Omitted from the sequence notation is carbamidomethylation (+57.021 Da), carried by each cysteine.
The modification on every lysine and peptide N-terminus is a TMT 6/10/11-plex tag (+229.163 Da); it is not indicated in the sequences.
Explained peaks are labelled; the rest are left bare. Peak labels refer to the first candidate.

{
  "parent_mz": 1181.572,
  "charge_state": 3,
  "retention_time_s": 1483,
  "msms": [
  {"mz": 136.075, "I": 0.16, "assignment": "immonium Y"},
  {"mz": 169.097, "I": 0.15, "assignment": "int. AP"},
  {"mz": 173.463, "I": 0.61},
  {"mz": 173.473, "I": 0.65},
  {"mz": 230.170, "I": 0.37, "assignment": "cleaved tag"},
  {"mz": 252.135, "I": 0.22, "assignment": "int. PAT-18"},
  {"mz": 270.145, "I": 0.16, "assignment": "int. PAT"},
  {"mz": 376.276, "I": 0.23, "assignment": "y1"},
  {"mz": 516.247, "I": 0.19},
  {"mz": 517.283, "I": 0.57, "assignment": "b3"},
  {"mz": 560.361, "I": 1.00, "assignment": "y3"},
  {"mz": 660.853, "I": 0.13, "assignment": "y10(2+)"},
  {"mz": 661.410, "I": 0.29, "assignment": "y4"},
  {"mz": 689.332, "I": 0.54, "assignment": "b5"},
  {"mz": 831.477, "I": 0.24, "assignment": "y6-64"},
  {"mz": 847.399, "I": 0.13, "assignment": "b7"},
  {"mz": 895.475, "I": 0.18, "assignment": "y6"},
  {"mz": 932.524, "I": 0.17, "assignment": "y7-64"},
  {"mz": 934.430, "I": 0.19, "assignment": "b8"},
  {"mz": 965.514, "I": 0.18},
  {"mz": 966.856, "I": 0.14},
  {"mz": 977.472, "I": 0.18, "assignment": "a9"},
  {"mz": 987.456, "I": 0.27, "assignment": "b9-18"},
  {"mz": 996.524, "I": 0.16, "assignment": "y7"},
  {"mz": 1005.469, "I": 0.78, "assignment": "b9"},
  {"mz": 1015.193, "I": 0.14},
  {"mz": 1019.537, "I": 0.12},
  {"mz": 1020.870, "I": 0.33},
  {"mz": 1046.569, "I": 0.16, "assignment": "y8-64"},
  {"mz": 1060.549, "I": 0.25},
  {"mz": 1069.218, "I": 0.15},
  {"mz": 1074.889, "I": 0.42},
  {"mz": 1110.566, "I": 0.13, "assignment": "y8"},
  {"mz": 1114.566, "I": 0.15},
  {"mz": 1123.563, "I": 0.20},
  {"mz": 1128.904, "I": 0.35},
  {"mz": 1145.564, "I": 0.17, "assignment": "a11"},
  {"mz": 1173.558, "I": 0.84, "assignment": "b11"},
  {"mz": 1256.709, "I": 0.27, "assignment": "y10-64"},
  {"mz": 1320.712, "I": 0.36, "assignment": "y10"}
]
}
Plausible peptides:
#1 TAN(deam)GN(deam)GTSAPAPATYTVDSNTPLNTSM(ox)TPSK (0.85)
Elemental formula: C143[13C]8H242N36[15N]2O57S; Calculated monoisotopic mass: 3541.7136 Da; Source protein: Arginase (CTHT_0049080, G0SB67); Residues: 21-51; Precursor neutral mass: 3541.694 Da; Order taken from the database: T1-N3, G4-N5, G6-T7, P10-A11, P12-T21, P22-L23, S26-M27, P29-S30

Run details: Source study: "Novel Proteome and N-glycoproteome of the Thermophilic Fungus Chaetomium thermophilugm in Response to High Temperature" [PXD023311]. The sample was obtained from Thermochaetoides thermophila. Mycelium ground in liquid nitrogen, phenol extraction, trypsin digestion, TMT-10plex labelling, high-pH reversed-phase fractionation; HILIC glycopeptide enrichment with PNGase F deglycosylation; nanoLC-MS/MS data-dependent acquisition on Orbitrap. Sample conditions: strain: CGMCC 3.17990; material: mycelium; medium: CCM medium; time: 3 days growth; temperature: 30, 50 and 55 °C mixed in one TMT set; fraction: 4. Proteolysis was carried out with trypsin. These are HCD spectra acquired on Q Exactive Plus.